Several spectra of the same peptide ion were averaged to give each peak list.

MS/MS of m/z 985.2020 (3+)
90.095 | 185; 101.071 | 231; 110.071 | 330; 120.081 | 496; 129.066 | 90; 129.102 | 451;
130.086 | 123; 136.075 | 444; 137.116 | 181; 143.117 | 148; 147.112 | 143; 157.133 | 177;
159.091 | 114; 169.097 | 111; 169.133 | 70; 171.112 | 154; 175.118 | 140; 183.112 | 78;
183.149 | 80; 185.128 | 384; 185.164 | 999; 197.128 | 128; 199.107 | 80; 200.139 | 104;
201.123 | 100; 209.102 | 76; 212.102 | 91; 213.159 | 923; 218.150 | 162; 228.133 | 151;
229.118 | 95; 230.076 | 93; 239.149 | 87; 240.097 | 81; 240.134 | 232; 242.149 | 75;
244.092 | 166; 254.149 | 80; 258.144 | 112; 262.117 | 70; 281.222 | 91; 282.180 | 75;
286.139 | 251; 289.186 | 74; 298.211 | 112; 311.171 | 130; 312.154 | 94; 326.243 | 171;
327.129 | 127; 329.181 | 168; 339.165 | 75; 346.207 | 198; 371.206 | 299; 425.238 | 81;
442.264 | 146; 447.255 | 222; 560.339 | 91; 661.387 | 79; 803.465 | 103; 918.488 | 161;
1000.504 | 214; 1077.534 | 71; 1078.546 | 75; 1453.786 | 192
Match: LVLADGLIDASAQKPEM(cam)IIDAATLTGAAK [0.55]; or LVLADGLIDASAQK(cam)PEMIIDAATLTGAAK [0.20]; or LVLADGLIDASAQKPE(cam)MIIDAATLTGAAK [0.05]; or LVLAD(cam)GLIDASAQKPEMIIDAATLTGAAK [0.05]
Positional isomers that this scan does not fully resolve.
Peak annotations for the first candidate: 185.164 [a2] | 213.159 [b2] | 129.102 [y1-H2O] | 286.139 [int(DGL)] | 101.071 [imm. Q] | 447.255 [y5] | 346.207 [y4] | 326.243 [b3] | 329.181 [y4-NH3] | 244.092 [int(ADG)] | 218.150 [y2] | 918.488 [y10] | 147.112 [y1] | 130.086 [y1-NH3] | 200.139 [y2-H2O] | 803.465 [y9] | 201.123 [y2-NH3] | 560.339 [y6] | 661.387 [y7] | 289.186 [y3]

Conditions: Organism(s): Escherichia coli. The spectra were recorded with HCD fragmentation.